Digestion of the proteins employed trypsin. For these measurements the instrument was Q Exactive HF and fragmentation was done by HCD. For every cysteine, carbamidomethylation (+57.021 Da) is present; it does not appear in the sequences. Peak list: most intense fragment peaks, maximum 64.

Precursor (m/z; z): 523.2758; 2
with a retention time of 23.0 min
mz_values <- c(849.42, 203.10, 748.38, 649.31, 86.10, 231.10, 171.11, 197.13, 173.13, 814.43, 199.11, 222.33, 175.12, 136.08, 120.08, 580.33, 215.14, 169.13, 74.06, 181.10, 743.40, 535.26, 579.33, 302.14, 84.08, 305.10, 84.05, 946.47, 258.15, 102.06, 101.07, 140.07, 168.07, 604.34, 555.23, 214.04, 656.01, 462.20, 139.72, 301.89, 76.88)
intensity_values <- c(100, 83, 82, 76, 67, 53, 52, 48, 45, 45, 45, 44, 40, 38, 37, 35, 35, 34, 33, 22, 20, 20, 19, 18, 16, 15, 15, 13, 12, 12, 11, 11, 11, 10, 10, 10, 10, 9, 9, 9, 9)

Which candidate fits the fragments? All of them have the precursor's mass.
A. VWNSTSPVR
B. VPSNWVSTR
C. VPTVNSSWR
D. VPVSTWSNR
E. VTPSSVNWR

(C)
Counting the matched b and y ions gives 2 for A, 4 for B, 7 for C, 4 for D and 3 for E.

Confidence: 99%
Annotated peaks: Imm-T = 74.06, a2 = 169.13, y1 = 175.12, b2 = 197.13, y4 = 535.26, y5 = 649.31, y6 = 748.38, y7 = 849.42, y8 = 946.47